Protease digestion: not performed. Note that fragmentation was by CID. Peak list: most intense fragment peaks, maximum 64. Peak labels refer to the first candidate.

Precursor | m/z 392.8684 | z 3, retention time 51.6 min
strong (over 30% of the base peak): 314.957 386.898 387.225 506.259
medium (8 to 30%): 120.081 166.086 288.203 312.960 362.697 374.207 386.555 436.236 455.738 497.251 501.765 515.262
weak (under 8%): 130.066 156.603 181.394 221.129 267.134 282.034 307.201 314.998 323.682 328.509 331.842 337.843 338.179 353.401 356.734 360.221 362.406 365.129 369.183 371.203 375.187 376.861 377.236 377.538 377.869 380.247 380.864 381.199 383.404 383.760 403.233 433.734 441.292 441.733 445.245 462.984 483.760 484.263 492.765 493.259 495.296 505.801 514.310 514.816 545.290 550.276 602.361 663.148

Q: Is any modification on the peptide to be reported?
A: Negative.

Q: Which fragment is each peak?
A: imm F at 120.08, y1 at 166.09, y2 at 267.13, b6(2+) at 362.70, b7(2+) at 455.74, y7-H2O(2+) at 492.77, y7-NH3(2+) at 493.26, b8-H2O(2+) at 497.25, y7(2+) at 501.77, b8(2+) at 506.26, y8(2+) at 545.29

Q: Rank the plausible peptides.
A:
1. SSQKRHWTF 0.99

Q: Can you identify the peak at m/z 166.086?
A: At m/z 166.086: y1, corresponding to the last residue (F), charge 1+.

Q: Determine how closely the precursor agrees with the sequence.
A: Theoretical m/z = 392.8685, thus error = -0.2 ppm.

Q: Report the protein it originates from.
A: Cyclin-H (CCNH, P51946), residues 5 to 13.